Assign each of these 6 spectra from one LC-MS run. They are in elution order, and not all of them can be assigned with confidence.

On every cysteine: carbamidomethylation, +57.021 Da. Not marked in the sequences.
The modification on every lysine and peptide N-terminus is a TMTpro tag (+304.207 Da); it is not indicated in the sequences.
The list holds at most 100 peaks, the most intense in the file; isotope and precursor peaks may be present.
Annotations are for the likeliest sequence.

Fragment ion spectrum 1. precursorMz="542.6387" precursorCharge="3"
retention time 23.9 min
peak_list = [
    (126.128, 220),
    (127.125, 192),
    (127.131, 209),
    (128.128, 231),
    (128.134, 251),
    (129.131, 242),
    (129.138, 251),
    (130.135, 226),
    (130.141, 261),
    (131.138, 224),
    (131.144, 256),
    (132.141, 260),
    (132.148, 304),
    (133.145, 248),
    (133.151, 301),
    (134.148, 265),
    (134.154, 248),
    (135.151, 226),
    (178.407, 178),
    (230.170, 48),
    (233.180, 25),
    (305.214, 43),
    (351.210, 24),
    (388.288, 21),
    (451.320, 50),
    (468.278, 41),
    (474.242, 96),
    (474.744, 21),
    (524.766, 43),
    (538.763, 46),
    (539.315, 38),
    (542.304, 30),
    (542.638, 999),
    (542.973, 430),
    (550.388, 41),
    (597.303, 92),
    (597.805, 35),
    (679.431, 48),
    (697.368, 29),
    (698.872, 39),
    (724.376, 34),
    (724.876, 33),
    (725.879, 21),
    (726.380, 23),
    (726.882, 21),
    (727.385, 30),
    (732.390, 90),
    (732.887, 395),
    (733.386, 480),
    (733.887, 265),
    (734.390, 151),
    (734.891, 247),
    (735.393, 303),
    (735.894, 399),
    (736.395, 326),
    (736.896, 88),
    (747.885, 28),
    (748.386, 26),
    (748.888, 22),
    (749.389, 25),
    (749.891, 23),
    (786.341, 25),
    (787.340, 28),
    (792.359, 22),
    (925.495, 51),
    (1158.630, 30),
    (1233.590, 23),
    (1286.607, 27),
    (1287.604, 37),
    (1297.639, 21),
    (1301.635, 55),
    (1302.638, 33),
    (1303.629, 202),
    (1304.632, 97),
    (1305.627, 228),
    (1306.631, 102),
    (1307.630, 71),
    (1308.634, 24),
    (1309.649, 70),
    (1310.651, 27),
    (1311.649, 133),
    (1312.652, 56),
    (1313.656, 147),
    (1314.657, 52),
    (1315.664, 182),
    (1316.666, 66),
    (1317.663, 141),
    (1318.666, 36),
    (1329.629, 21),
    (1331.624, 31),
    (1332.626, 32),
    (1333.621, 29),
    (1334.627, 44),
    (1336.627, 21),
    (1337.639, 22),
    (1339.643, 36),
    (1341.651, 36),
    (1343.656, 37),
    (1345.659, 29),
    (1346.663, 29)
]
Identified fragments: no ion series assigned
Peptide call: not identified

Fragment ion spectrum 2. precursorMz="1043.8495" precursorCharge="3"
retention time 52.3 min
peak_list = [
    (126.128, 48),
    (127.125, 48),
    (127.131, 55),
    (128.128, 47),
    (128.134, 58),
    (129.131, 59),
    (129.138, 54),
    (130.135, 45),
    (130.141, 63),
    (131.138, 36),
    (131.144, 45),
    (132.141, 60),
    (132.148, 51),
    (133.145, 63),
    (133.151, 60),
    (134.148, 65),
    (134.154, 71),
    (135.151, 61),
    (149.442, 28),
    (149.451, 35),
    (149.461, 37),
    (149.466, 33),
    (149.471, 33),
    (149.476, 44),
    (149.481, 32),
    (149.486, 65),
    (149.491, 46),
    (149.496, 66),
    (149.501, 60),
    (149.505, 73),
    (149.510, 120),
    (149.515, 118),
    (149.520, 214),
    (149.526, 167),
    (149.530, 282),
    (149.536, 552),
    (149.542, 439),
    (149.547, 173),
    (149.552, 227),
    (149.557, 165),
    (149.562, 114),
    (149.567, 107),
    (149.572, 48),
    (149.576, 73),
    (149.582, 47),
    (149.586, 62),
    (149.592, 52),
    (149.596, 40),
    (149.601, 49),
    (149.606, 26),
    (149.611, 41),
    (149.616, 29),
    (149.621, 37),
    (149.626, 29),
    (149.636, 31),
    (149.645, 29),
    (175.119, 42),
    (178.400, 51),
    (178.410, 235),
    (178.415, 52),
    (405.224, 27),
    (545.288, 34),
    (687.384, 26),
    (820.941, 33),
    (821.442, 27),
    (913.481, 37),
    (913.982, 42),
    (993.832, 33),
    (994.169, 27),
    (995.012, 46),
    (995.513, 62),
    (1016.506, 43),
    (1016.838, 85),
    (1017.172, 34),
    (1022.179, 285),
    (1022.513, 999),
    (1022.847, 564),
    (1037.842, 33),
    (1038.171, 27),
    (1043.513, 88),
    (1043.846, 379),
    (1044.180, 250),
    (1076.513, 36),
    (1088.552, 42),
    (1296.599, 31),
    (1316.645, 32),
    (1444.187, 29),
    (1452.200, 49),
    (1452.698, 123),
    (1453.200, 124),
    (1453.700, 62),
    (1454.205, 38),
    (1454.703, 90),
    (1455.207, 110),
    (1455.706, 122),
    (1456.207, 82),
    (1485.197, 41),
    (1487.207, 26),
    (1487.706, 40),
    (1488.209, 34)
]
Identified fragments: 175.119 (y1 +R); 545.288 (b6^2); 820.941 (b12^2); 913.481 (b14^2 +QG); 995.012 (b15^2 +Y); 405.224 (y3-CH4SO); 1076.513 (y8-CH4SO); 1296.599 (y10-CH4SO); 1022.179 (precursor-CH4SO^3); 1037.842 (precursor-NH3^3); 1043.513 (precursor^3); 126.128 (tag reporter); 127.125 (tag reporter); 127.131 (tag reporter); 128.128 (tag reporter); 128.134 (tag reporter); 129.131 (tag reporter); 129.138 (tag reporter); 130.135 (tag reporter); 130.141 (tag reporter); 131.138 (tag reporter); 131.144 (tag reporter); 132.141 (tag reporter); 132.148 (tag reporter); 133.145 (tag reporter); 133.151 (tag reporter); 134.148 (tag reporter); 134.154 (tag reporter); 135.151 (tag reporter); 821.442 (b12^2 iso1); 913.982 (b14^2 iso1); 995.513 (b15^2 iso1); 1022.513 (precursor-CH4SO^3 iso1); 1022.847 (precursor-CH4SO^3 iso2); 1038.171 (precursor-NH3^3 iso1); 1043.846 (precursor^3 iso1); 1044.180 (precursor^3 iso2)
Peptide call: ELCRPEILGPGNQGYWVQEEM(ox)FR picked at isotope +1
Chance of being right: 0.90
Modifications: oxidation on M21
Share of listed intensity explained: 43%
Taxon: Homo sapiens

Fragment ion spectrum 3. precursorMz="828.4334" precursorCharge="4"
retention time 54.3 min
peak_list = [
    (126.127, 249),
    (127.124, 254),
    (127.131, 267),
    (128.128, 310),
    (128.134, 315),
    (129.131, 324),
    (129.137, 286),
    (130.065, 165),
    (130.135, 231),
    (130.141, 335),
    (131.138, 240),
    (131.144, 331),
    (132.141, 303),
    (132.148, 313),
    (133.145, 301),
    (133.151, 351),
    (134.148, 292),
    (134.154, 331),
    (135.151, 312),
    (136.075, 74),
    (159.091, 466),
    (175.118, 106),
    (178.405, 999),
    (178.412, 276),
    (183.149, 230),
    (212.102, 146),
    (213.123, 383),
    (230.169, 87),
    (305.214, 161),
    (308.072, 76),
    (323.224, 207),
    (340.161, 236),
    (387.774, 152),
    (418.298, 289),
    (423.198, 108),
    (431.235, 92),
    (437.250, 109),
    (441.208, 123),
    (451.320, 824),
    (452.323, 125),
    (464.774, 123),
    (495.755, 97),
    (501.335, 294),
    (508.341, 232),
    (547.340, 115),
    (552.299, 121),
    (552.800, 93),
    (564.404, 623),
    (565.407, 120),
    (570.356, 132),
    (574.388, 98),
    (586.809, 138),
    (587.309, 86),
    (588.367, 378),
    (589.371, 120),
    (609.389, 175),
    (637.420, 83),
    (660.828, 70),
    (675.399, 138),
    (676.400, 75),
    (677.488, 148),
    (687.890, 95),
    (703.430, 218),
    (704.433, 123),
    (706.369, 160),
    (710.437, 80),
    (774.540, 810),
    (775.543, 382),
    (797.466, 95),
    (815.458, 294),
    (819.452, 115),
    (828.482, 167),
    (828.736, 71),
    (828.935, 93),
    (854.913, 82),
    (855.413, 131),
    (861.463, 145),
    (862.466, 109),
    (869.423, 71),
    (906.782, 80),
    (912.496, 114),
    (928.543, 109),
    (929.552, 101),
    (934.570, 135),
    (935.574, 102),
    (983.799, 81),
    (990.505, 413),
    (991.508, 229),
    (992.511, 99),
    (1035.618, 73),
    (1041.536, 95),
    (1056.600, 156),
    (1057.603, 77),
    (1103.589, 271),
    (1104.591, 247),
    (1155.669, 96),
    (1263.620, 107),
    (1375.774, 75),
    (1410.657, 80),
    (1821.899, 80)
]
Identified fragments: 451.320 (y1 +K); 564.404 (y2 +L); 677.488 (y3 +I); 774.540 (y4 +P); 387.774 (y4^2); 934.570 (y5 +C); 1035.618 (y6 +T); 687.890 (y9^2 +PNQ); 418.298 (b1 +L); 547.340 (b2 +E); 675.399 (b3 +Q); 861.463 (b5 +GE); 990.505 (b6 +E); 1103.589 (b7 +L); 1263.620 (b8 +C); 1410.657 (b9 +M(ox)); 340.161 (int(PNQ)); 441.208 (int(PNQT)); 305.214 (cleaved tag); 126.127 (tag reporter); 127.124 (tag reporter); 127.131 (tag reporter); 128.128 (tag reporter); 128.134 (tag reporter); 129.131 (tag reporter); 129.137 (tag reporter); 130.135 (tag reporter); 130.141 (tag reporter); 131.138 (tag reporter); 131.144 (tag reporter); 132.141 (tag reporter); 132.148 (tag reporter); 133.145 (tag reporter); 133.151 (tag reporter); 134.148 (tag reporter); 134.154 (tag reporter); 135.151 (tag reporter); 452.323 (y1 iso1); 565.407 (y2 iso1); 676.400 (b3 iso1); 775.543 (y4 iso1); 862.466 (b5 iso1); 935.574 (y5 iso1); 991.508 (b6 iso1); 992.511 (b6 iso2); 1104.591 (b7 iso1)
Peptide call: LEQGEELCM(ox)VQAQVPNQTCPILK picked at isotope +1
Chance of being right: 0.95
Modifications: oxidation on M9
Share of listed intensity explained: 58%
Taxon: Homo sapiens

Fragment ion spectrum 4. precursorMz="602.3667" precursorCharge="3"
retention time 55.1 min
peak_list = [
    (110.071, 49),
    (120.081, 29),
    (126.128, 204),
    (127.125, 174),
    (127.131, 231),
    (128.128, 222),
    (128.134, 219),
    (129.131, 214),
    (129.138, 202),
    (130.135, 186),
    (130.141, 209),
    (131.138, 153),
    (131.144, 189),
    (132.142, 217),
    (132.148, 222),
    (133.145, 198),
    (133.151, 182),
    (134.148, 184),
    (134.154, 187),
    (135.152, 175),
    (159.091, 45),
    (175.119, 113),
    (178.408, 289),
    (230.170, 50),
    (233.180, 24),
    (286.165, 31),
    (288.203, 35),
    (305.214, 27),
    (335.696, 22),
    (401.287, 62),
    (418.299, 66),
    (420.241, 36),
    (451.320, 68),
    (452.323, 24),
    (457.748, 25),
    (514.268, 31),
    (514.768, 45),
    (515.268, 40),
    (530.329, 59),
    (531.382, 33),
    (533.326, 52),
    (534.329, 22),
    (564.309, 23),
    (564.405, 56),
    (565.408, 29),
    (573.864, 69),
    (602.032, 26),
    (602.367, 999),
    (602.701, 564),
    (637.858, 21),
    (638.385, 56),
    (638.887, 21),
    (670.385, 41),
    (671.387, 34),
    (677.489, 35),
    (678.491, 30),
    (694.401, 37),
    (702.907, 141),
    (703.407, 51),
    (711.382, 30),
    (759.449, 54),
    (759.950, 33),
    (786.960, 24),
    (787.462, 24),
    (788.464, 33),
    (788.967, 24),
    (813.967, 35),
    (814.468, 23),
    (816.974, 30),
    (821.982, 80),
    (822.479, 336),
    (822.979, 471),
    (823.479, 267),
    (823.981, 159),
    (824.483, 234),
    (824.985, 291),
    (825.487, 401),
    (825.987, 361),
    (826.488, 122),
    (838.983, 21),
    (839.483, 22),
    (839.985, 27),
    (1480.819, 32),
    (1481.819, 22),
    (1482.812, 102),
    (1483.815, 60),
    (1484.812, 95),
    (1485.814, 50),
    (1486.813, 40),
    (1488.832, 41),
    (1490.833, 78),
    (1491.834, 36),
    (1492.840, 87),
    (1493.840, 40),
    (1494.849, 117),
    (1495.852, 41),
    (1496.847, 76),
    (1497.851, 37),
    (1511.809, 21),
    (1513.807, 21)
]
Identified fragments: 451.320 (y1 +K); 564.405 (y2 +L); 677.489 (y3 +L); 420.241 (b1 +D); 533.326 (b2 +L); 670.385 (b3 +H); 335.696 (b3^2); 514.268 (b6^2 +WGN); 110.071 (Imm-H); 159.091 (Imm-W); 305.214 (cleaved tag); 126.128 (tag reporter); 127.125 (tag reporter); 127.131 (tag reporter); 128.128 (tag reporter); 128.134 (tag reporter); 129.131 (tag reporter); 129.138 (tag reporter); 130.135 (tag reporter); 130.141 (tag reporter); 131.138 (tag reporter); 131.144 (tag reporter); 132.142 (tag reporter); 132.148 (tag reporter); 133.145 (tag reporter); 133.151 (tag reporter); 134.148 (tag reporter); 134.154 (tag reporter); 135.152 (tag reporter); 452.323 (y1 iso1); 514.768 (b6^2 iso1); 515.268 (b6^2 iso2); 534.329 (b2 iso1); 565.408 (y2 iso1); 671.387 (b3 iso1); 678.491 (y3 iso1)
Peptide call: DLHWGNVLLK picked at isotope +2
Chance of being right: 0.90
Modifications: only the fixed ones
Share of listed intensity explained: 38%
Taxon: Homo sapiens

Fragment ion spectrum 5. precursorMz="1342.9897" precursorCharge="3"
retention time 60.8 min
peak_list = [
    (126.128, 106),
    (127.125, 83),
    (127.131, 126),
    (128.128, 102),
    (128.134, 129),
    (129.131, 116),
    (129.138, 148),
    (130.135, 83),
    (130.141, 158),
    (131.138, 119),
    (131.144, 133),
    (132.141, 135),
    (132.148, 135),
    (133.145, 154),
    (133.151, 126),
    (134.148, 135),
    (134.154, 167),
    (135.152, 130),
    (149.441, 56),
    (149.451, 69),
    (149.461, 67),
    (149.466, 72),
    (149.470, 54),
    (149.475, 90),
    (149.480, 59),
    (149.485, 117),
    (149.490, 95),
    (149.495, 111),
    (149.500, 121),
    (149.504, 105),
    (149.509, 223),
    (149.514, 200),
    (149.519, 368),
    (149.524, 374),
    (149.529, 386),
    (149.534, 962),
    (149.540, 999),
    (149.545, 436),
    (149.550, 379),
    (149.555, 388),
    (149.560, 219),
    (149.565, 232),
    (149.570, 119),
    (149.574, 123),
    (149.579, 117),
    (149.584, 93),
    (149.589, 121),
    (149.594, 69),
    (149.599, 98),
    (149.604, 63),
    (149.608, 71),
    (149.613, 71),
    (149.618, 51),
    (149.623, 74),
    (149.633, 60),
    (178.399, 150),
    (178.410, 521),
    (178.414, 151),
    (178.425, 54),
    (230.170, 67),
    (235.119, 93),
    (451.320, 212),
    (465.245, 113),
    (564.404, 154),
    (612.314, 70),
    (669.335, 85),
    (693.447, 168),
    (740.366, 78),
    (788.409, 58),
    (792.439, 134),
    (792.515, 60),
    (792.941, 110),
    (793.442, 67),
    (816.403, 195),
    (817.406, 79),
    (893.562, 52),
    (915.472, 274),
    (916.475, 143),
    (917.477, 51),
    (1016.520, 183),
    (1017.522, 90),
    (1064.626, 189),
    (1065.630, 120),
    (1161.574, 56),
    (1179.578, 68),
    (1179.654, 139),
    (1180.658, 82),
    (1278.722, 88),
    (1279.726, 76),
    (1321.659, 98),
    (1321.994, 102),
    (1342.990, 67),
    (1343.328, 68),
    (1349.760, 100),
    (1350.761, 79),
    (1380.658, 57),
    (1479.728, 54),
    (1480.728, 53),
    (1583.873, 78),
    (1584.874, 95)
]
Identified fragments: 451.320 (y1 +K); 564.404 (y2 +L); 693.447 (y3 +E); 792.515 (y4 +V); 893.562 (y5 +T); 1064.626 (y7 +GN); 1179.654 (y8 +D); 1278.722 (y9 +V); 1349.760 (y10 +A); 1583.873 (y12 +PH); 792.439 (y12^2); 465.245 (b1 +C); 612.314 (b2 +F); 669.335 (b3 +G); 816.403 (b4 +F); 915.472 (b5 +V); 1016.520 (b6 +T); 1179.578 (b7 +Y); 1380.658 (b9 +SN); 1479.728 (b10 +V); 1161.574 (b7-H2O); 788.409 (a4); 126.128 (tag reporter); 127.125 (tag reporter); 127.131 (tag reporter); 128.128 (tag reporter); 128.134 (tag reporter); 129.131 (tag reporter); 129.138 (tag reporter); 130.135 (tag reporter); 130.141 (tag reporter); 131.138 (tag reporter); 131.144 (tag reporter); 132.141 (tag reporter); 132.148 (tag reporter); 133.145 (tag reporter); 133.151 (tag reporter); 134.148 (tag reporter); 134.154 (tag reporter); 135.152 (tag reporter); 792.941 (y12^2 iso1); 793.442 (y12^2 iso2); 817.406 (b4 iso1); 916.475 (b5 iso1); 917.477 (b5 iso2); 1017.522 (b6 iso1); 1065.630 (y7 iso1); 1180.658 (y8 iso1); 1279.726 (y9 iso1); 1350.761 (y10 iso1); 1480.728 (b10 iso1); 1584.874 (y12 iso1)
Peptide call: CFGFVTYSNVEEADAAM(ox)AASPHAVDGNTVELK picked at isotope +2
Chance of being right: 0.99
Modifications: oxidation on M17
Share of listed intensity explained: 40%
Taxon: Homo sapiens

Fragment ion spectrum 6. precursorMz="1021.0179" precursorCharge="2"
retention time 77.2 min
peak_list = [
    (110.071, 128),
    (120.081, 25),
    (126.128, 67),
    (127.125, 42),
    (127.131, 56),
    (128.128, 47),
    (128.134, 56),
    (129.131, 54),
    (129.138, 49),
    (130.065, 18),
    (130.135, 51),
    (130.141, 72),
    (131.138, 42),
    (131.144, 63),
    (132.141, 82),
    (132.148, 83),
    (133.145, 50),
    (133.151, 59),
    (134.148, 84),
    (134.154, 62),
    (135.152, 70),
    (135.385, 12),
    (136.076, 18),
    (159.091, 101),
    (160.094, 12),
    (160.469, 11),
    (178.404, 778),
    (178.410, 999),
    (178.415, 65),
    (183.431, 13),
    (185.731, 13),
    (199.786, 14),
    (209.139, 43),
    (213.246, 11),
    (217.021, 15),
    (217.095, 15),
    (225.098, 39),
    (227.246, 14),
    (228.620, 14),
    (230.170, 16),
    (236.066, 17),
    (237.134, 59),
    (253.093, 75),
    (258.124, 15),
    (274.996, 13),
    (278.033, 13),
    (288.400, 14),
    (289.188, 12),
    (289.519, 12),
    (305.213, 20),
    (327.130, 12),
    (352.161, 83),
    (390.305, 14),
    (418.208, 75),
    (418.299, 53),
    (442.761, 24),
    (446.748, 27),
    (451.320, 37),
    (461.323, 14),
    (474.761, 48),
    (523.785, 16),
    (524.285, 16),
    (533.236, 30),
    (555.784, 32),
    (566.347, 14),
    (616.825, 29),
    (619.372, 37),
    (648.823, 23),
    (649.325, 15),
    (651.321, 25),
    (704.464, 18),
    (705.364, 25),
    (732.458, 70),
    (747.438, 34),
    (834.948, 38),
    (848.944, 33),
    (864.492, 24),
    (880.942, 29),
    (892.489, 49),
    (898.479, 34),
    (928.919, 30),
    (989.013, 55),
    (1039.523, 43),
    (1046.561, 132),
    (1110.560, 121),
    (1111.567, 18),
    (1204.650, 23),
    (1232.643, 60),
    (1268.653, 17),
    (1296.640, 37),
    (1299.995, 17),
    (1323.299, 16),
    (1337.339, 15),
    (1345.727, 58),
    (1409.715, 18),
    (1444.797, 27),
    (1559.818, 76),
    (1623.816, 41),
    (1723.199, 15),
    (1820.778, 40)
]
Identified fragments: 418.208 (y3 +HVY); 533.236 (y4 +D); 418.299 (b1 +L); 619.372 (b3 +NS); 732.458 (b4 +L); 892.489 (b5 +C); 1039.523 (b6 +M(ox)); 1110.560 (b7 +A); 1296.640 (b8 +W); 1409.715 (b9 +L); 1623.816 (b11 +VD); 880.942 (b12^2 +H); 1046.561 (b7-CH4SO); 1232.643 (b8-CH4SO); 1345.727 (b9-CH4SO); 1444.797 (b10-CH4SO); 1559.818 (b11-CH4SO); 390.305 (a1); 704.464 (a4); 864.492 (a5); 1268.653 (a8); 989.013 (precursor-CH4SO^2); 110.071 (Imm-H); 136.076 (Imm-Y); 159.091 (Imm-W); 305.213 (cleaved tag); 126.128 (tag reporter); 127.125 (tag reporter); 127.131 (tag reporter); 128.128 (tag reporter); 128.134 (tag reporter); 129.131 (tag reporter); 129.138 (tag reporter); 130.135 (tag reporter); 130.141 (tag reporter); 131.138 (tag reporter); 131.144 (tag reporter); 132.141 (tag reporter); 132.148 (tag reporter); 133.145 (tag reporter); 133.151 (tag reporter); 134.148 (tag reporter); 134.154 (tag reporter); 135.152 (tag reporter); 160.094 (Imm-W iso1); 1111.567 (b7 iso1)
Peptide call: LNSLCM(ox)AWLVDHVY
Chance of being right: 0.99
Modifications: oxidation on M6
Share of listed intensity explained: 44%
Peptide ends: one end was not made by the enzyme

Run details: Material from Homo sapiens was analysed. Digestion of the proteins employed trypsin. Instrument and fragmentation method: Orbitrap Fusion Lumos, HCD.